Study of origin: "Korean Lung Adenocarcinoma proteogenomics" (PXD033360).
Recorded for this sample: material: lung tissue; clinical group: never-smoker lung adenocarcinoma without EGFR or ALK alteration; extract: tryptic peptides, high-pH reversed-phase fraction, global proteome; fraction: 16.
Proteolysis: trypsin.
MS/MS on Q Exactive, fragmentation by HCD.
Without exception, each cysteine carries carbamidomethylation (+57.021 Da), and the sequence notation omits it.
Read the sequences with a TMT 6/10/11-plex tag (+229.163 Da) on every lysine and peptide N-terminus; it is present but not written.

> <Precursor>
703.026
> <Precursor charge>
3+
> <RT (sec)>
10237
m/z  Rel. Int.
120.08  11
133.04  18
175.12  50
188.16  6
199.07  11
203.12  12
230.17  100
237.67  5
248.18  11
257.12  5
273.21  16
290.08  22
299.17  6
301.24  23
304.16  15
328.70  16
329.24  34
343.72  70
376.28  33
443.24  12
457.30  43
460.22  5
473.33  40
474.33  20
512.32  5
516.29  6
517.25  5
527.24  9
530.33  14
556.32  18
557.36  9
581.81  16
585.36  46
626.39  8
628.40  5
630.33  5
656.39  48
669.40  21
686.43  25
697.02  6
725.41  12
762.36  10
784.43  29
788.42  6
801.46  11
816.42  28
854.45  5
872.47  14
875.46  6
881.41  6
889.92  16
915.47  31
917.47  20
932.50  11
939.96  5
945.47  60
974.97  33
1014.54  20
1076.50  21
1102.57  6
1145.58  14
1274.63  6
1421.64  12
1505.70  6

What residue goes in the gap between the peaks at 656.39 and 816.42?
Gap: 160.03 | Match: cysteine (C) with carbamidomethylation | Residue mass: 160.03

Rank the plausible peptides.
VQQACEMVMDILRER
Certainty: confident
Alternatives: nothing close

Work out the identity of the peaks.
175.12 y1, 304.16 y2, 686.43 y5, 343.72 y5^2+, 801.46 y6, 932.50 y7, 516.29 y8^2+, 581.81 y9^2+, 889.92 y14^2+, 329.24 b1, 457.30 b2, 585.36 b3, 656.39 b4, 816.42 b5, 945.47 b6, 1076.50 b7, 1421.64 b10, 443.24 y3-17, 556.32 y4-17, 669.40 y5-17, 784.43 y6-17, 915.47 y7-17, 1014.54 y8-17, 1145.58 y9-17, 1274.63 y10-17, 1505.70 y12-17, 881.41 y14-17^2+, 301.24 a1, 557.36 a3, 628.40 a4, 788.42 a5, 917.47 a6, 697.02 p-18^3+, 257.12 QQ internal, 290.08 CE internal, 512.32 ILRE internal, 133.04 Imm-C(cam), 230.17 cleaved tag

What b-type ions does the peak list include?
b1, b2, b3, b4, b5, b6, b7 and b10.

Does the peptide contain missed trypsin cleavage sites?
1 found, after R13.

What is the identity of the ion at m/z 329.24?
The ion b1 accounts for m/z 329.24: the first residue (V), charge 1+.

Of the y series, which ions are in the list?
y1, y2, y5, y6, y7, y8, y9 and y14.